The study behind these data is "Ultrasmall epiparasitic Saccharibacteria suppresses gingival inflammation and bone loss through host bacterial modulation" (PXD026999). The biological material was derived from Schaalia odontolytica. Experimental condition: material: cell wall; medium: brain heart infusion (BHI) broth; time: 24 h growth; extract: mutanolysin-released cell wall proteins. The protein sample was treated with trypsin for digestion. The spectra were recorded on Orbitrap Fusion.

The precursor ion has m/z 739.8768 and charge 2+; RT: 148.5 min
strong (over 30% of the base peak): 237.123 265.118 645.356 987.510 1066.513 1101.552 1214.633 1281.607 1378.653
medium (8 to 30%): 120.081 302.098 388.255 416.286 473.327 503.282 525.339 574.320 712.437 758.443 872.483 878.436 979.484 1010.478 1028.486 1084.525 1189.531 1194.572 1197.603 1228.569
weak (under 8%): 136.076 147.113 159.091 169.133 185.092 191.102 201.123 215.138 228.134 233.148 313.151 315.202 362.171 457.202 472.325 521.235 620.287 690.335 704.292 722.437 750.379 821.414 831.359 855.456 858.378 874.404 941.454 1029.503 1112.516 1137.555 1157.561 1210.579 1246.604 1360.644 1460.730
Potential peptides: {"TYINDNLAADAGIK": "high, 99%"}
Mods: none
Elemental formula: C64H103N17O23
Error: -1.5 ppm
Cleavages seen: 10 of 13
Stretches of unproven order: T1-Y2, A11-I13
Ions assigned: [(147.113, "y1"), (388.255, "y4"), (503.282, "y5"), (574.320, "y6"), (645.356, "y7"), (758.443, "y8"), (872.483, "y9"), (987.510, "y10"), (1101.552, "y11"), (1214.633, "y12"), (265.118, "b2"), (855.456, "y9-NH3"), (1084.525, "y11-NH3"), (1197.603, "y12-NH3"), (704.292, "b6-NH3"), (237.123, "a2"), (228.134, "internal-IN"), (457.202, "internal-INDN"), (136.076, "immonium Y")]